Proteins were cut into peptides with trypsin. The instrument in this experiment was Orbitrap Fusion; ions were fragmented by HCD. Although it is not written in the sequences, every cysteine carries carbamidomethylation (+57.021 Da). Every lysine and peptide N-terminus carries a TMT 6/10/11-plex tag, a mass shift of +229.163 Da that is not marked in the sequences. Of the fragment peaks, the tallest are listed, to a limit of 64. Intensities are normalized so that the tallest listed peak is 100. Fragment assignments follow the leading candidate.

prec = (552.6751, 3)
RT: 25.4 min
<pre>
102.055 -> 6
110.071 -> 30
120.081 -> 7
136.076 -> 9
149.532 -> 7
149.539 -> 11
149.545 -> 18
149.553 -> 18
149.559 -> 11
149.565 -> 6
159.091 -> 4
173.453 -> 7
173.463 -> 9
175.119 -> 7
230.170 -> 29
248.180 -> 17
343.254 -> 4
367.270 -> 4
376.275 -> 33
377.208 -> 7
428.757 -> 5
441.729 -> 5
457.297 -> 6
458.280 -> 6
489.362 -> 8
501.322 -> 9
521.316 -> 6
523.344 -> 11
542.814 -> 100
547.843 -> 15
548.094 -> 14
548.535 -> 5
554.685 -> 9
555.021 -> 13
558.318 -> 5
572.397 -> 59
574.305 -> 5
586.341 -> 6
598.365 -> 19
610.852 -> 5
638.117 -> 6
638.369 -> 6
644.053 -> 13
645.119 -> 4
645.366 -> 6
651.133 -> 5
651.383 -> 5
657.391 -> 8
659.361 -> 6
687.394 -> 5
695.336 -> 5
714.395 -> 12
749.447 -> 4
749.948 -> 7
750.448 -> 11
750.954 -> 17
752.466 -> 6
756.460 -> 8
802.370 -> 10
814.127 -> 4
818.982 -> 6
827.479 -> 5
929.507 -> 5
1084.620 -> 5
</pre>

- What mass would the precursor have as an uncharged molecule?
  Subtract 1.00728 from the m/z and multiply the result by 3: 1655.003 Da.

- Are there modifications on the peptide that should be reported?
  No, there is none to report.

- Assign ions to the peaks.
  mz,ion
376.275,y1 +K
572.397,y3 +PV
657.391,y9^2
343.254,b1 +L
458.280,b2 +D
428.757,b5^2 +RLE
1084.620,b7 +LD
542.814,b7^2
102.055,E immonium
230.170,intact tag

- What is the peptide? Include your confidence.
  LDRLELDPVK 0.90